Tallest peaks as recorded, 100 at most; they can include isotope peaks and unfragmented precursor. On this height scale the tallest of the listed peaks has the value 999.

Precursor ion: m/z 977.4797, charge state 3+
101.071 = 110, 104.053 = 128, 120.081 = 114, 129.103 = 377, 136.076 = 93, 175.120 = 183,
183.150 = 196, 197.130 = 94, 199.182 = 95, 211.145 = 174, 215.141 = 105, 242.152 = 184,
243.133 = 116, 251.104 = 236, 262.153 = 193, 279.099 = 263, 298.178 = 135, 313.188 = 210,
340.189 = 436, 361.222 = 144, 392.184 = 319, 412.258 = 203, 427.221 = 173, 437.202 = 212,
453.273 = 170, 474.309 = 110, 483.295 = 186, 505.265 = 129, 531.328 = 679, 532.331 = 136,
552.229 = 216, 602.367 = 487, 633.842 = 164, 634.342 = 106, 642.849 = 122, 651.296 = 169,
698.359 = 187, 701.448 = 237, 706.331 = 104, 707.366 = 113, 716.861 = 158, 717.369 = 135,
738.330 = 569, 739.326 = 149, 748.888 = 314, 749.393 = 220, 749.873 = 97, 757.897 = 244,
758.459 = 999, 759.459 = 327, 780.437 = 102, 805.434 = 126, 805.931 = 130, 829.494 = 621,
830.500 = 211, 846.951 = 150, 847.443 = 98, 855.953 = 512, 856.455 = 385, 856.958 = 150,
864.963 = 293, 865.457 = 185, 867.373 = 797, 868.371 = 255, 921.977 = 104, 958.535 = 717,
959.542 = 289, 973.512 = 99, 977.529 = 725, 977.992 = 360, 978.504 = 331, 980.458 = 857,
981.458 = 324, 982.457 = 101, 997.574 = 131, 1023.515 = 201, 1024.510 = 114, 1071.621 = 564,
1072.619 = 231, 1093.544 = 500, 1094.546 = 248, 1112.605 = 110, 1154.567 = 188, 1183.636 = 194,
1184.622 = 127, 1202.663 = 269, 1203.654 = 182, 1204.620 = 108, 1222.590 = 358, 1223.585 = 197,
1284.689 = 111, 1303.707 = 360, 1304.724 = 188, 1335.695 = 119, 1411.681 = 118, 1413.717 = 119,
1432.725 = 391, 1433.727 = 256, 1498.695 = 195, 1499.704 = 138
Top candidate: DYLLKFNEMQESPLEIIESVDMMR [0.99]
Chemical formula: C128H204N30O42S3; Theoretical neutral mass: 2929.3912 Da; Error: +8.9 ppm; Matched intensity: 38%; Bonds covered: 17 of 23; From protein: 3-deoxy-D-manno-octulosonate cytidylyltransferase (DVU_0341, Q72F73); Position in protein: 189-212; Protein's organism: Nitratidesulfovibrio vulgaris
Peak labels:
- 980.46: y8+
- 867.37: y7+
- 738.33: y6+
- 1093.54: y9+
- 340.19: internal-PLE
- 1432.73: y12+
- 1222.59: y10+
- 981.46: y8+ 13C
- 392.18: b3+
- 279.10: b2+
- 1433.73: y12+ 13C
- 868.37: y7+ 13C
- 1094.55: y9+ 13C
- 251.10: a2+
- 552.23: y4+
- 437.20: y3+
- 1023.52: b8+
- 1223.59: y10+ 13C
- 1498.70: b12+
- 1154.57: b9+
- 175.12: y1+
- 427.22: internal-ESPL
- 453.27: internal-PLEI
- 651.30: y5+
- 716.86: y12++
- 1499.70: b12+ 13C
- 298.18: internal-SPL
- 717.37: y12++ 13C
- 505.27: b4+
- 104.05: imm. M
- 120.08: imm. F
- 1024.51: b8+ 13C
- 101.07: imm. Q
- 706.33: b11++
- 780.44: b6+
- 982.46: y8+ 13C2
- 136.08: imm. Y
Probably co-isolated: AGLAVAGKDTLDATETLTMLEAGVAGLVSR, 3+, precursor 977.53. Ions: b3+ 242.15, y2+ 262.15, b4+ 313.19, y3+ 361.22, b5+ 412.26, y4+ 474.31, b6+ 483.30, y5+ 531.33, y6+ 602.37, y8+ 758.46, y9+ 829.49, y10+ 958.54, b11+ 997.57, y11+ 1071.62, b12+ 1112.61, b13+ 1183.64, y12+ 1202.66, b14+ 1284.69, y13+ 1303.71

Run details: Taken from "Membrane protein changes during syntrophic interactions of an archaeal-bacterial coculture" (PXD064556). Species listed for the study: Nitratidesulfovibrio vulgaris str. Hildenborough and Methanococcus maripaludis S2. The sample: material: whole cells; medium: CCMA medium, anaerobic, 37 °C; time: stationary phase. For digestion, trypsin was used. The peptide ions were fragmented by HCD; the mass spectrometer was Orbitrap Exploris 480.